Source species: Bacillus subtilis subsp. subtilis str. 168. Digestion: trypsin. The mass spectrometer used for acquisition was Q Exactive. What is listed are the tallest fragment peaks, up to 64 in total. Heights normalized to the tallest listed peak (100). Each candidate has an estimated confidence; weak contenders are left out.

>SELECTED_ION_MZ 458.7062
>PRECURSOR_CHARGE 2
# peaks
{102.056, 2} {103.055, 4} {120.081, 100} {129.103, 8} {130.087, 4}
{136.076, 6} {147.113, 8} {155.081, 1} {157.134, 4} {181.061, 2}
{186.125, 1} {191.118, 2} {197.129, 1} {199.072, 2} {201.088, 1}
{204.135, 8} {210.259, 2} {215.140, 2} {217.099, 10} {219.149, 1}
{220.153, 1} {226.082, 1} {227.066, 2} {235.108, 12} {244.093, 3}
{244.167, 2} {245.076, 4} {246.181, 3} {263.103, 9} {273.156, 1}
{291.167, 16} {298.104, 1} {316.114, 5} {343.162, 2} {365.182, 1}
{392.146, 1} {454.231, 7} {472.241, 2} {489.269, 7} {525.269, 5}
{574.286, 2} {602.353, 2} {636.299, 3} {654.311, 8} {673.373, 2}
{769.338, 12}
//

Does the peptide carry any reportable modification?
Modifications to report: none.

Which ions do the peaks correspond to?
102.06,immonium E
120.08,immonium F
129.10,y1-H2O
130.09,y1-NH3
136.08,immonium Y
147.11,y1
186.13,y2-H2O
201.09,int(EA)
204.14,y2
227.07,int(DE-H2O)
235.11,a2
245.08,int(DE)
263.10,b2
273.16,y3-H2O
291.17,y3
298.10,int(DEA-H2O)
316.11,int(DEA)
392.15,b3
454.23,y4
525.27,y5
636.30,y6-H2O
654.31,y6
769.34,y7

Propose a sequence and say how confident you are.
FDEAYSGK (very strong, 99%)

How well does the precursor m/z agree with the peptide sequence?
Calculated m/z 458.7060 implies an error of +0.5 ppm.

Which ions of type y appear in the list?
y1, y2, y3, y4, y5, y6 and y7.

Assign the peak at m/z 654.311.
m/z: 654.311 | Ion: y6 | Description: the last 6 residues (EAYSGK), charge 1+

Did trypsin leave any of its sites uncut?
No site was missed.